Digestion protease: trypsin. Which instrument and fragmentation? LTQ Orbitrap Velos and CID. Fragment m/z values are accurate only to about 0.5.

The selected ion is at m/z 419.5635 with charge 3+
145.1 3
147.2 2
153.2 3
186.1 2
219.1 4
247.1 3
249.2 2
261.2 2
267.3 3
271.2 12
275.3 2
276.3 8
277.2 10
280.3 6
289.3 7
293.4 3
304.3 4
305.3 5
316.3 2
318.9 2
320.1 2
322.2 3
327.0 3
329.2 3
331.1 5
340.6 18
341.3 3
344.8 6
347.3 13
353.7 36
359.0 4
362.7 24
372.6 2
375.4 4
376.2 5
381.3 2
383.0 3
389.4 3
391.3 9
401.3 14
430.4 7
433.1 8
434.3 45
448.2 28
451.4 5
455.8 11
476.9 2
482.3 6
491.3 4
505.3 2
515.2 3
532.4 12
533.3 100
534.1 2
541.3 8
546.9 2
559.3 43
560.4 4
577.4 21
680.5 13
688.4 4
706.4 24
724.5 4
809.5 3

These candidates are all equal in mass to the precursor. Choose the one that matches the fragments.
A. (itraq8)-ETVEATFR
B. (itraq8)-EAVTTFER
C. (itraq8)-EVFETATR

C.

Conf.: confident
Interpreted peaks:
y2: 276.3
y3: 347.3
y4: 448.2
y5: 577.4
y5++: 289.3
y6: 724.5
y6++: 362.7
b1: 434.3
b2: 533.3
b3: 680.5
b4: 809.5
b5++: 455.8
y6-H2O: 706.4
y6-H2O++: 353.7